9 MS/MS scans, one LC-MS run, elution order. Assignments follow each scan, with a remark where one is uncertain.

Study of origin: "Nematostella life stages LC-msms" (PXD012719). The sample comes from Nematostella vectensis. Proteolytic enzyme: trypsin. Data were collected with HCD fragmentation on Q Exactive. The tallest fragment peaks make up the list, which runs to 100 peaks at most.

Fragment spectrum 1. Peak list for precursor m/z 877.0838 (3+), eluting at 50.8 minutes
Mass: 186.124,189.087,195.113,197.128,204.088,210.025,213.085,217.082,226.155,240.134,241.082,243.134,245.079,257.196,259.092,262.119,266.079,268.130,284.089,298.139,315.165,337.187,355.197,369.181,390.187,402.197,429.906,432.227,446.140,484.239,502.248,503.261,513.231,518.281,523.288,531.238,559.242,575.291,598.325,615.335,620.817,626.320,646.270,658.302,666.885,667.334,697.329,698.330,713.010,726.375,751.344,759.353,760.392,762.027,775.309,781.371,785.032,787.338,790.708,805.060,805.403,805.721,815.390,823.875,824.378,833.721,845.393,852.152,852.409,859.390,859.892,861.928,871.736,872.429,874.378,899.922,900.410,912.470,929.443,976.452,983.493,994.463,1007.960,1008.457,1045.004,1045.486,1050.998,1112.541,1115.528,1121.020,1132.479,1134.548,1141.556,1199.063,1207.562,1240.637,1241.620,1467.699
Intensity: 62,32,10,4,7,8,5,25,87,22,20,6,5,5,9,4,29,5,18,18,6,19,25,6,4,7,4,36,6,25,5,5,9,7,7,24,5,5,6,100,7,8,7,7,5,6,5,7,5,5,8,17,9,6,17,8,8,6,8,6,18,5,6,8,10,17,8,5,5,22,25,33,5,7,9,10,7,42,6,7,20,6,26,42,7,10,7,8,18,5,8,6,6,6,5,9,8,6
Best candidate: unknown

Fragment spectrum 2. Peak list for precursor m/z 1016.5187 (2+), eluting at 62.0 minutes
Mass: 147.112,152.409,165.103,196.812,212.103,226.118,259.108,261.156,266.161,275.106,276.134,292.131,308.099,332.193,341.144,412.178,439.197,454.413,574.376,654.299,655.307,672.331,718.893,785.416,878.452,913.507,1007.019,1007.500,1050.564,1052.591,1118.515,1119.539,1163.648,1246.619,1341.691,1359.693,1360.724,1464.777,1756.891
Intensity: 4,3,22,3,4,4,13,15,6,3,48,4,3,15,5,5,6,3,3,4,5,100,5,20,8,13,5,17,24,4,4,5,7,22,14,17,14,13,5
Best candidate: no reliable match

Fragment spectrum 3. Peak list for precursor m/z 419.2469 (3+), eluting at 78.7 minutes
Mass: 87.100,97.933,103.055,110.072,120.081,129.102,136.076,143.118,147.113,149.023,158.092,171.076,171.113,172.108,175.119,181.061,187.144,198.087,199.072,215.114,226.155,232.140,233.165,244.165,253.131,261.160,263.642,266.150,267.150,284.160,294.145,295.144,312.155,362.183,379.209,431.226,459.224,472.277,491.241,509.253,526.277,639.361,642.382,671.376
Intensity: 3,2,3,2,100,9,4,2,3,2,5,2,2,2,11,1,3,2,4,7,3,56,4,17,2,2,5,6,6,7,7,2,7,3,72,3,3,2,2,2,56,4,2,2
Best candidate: LKGDLSGLLDPK, probability 0.85
Assigned peaks: 147.113 -> y1, 244.165 -> y2, 472.277 -> y4, 642.382 -> y6, 671.376 -> b7, 129.102 -> y1-18, 226.155 -> y2-18

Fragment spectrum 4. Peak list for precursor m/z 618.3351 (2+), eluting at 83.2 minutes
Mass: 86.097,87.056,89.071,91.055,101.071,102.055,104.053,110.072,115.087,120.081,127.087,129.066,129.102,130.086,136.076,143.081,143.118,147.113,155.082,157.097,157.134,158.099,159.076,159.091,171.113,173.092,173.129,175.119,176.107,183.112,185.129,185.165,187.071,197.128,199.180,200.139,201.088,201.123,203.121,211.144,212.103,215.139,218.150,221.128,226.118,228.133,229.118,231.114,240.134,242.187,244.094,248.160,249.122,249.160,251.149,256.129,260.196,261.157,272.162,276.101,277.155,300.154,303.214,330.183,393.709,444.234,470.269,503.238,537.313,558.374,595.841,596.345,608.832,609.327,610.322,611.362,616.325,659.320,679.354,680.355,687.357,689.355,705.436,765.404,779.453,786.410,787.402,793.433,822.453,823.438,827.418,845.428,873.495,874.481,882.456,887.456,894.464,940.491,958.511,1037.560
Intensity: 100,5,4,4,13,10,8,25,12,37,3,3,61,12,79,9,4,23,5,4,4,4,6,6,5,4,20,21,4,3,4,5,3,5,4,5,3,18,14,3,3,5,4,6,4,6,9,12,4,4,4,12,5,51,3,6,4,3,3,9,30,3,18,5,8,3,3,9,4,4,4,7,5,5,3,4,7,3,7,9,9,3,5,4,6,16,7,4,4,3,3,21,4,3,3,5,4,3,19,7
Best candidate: no confident match

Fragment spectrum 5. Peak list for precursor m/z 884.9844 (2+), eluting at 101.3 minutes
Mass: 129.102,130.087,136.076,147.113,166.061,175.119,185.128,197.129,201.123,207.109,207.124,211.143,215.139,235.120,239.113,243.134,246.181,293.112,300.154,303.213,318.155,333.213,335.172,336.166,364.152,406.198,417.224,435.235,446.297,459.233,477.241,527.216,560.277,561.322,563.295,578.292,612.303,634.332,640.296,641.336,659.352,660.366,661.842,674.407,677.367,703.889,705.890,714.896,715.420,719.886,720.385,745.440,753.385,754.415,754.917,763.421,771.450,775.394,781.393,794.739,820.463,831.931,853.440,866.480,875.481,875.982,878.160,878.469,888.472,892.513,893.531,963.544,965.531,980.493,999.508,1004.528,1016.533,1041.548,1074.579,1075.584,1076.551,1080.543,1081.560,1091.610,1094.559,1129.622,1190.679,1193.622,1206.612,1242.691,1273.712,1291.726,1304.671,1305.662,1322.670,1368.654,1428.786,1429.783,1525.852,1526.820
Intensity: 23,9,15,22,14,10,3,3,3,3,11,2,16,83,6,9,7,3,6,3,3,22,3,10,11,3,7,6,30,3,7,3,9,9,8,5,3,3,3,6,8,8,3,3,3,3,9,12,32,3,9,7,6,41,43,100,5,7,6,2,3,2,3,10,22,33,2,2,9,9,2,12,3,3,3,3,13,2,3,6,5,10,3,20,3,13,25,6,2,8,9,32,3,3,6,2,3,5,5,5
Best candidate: unknown

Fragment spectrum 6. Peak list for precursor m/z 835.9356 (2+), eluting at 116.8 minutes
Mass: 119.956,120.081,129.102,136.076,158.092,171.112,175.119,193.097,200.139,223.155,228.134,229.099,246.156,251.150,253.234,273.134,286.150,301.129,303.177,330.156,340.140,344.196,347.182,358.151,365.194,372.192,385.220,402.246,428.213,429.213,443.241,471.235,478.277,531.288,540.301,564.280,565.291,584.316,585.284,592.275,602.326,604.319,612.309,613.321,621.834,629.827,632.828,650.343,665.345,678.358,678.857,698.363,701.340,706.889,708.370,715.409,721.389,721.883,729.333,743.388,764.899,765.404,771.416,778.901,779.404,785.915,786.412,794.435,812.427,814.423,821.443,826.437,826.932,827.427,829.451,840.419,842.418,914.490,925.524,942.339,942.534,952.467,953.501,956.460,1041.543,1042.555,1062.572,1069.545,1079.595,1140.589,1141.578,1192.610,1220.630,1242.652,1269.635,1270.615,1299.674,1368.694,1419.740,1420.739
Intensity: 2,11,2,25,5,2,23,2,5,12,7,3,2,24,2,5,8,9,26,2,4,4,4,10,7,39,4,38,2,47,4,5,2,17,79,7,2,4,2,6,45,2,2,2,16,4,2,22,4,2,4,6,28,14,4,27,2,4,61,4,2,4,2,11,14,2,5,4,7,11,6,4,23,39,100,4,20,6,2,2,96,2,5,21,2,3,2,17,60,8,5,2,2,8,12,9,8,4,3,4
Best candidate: none found

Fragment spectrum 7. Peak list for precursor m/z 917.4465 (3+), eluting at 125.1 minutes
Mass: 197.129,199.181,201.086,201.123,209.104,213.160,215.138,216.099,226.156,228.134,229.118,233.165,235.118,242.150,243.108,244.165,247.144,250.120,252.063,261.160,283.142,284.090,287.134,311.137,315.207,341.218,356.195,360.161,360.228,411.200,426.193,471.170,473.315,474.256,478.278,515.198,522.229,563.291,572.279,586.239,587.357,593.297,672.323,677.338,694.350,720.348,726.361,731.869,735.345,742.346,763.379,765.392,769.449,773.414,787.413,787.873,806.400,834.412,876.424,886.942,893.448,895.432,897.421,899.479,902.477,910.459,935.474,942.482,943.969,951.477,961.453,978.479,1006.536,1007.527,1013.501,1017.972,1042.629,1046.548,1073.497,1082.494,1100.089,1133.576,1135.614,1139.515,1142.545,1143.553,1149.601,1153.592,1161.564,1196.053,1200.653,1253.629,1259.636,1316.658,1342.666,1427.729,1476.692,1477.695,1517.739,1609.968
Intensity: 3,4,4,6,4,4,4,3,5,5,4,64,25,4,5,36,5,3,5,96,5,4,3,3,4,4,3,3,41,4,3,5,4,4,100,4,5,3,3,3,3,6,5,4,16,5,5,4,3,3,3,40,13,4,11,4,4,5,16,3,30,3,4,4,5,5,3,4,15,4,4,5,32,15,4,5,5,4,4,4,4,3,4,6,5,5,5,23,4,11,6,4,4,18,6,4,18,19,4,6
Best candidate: unidentified

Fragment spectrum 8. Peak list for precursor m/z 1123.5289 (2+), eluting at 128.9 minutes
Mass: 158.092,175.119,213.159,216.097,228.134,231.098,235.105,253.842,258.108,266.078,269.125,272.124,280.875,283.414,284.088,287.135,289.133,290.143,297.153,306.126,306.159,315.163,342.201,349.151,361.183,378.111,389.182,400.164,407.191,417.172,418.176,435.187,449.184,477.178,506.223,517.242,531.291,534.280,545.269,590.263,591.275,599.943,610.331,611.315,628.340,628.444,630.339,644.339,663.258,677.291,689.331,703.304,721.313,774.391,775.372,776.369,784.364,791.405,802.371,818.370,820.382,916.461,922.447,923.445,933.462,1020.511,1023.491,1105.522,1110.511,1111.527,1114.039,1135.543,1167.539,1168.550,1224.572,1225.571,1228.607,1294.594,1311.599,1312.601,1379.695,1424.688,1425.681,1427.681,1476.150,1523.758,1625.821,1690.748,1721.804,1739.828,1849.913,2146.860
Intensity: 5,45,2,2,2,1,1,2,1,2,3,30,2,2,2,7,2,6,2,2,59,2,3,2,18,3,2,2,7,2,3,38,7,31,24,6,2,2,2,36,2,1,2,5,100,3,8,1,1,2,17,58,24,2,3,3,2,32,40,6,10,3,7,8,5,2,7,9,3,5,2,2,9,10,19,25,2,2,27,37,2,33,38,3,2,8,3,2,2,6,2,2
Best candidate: unassigned

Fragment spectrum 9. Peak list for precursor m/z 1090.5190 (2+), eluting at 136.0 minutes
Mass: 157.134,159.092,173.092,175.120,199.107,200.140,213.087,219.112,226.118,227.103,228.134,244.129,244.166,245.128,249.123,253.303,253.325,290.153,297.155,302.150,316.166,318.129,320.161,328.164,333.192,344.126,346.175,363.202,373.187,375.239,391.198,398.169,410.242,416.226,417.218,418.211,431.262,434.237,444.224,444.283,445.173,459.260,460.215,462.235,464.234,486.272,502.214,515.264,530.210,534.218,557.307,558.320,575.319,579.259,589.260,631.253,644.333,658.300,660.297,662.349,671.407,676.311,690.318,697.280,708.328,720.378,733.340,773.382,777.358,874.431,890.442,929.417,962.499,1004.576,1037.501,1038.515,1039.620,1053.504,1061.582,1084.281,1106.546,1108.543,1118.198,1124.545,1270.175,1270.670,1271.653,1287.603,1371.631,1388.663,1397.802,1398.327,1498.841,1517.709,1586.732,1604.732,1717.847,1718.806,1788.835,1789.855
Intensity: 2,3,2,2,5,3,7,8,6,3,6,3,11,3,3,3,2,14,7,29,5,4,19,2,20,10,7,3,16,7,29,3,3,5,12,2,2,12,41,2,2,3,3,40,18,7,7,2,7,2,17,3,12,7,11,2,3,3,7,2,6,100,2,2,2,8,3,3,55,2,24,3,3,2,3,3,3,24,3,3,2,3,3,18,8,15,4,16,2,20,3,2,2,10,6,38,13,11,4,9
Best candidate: ATFAAISETYAYLTPDMWK isolated at M+1, probability 0.90
Assigned peaks: 333.192 -> y2, 464.234 -> y3, 579.259 -> y4, 676.311 -> y5, 777.358 -> y6, 890.442 -> y7, 1053.504 -> y8, 1124.545 -> y9, 1287.603 -> y10, 1388.663 -> y11, 1517.709 -> y12, 1604.732 -> y13, 1788.835 -> y15, 173.092 -> b2, 320.161 -> b3, 391.198 -> b4, 462.235 -> b5, 575.319 -> b6, 662.349 -> b7, 316.166 -> y2-17, 658.300 -> y5-18, 1106.546 -> y9-18, 1371.631 -> y11-17, 1586.732 -> y13-18, 302.150 -> b3-18, 373.187 -> b4-18, 444.224 -> b5-18, 557.307 -> b6-18, 644.333 -> b7-18, 773.382 -> b8-18, 874.431 -> b9-18, 1037.501 -> b10-18, 1108.543 -> b11-18, 363.202 -> a4, 434.237 -> a5, 199.107 -> int(TP), 213.087 -> int(PD), 219.112 -> int(FA), 249.123 -> int(TF), 318.129 -> int(MW), 344.126 -> int(PDM), 398.169 -> int(YAY), 445.173 -> int(TPDM), 530.210 -> int(PDMW), 159.092 -> imm. W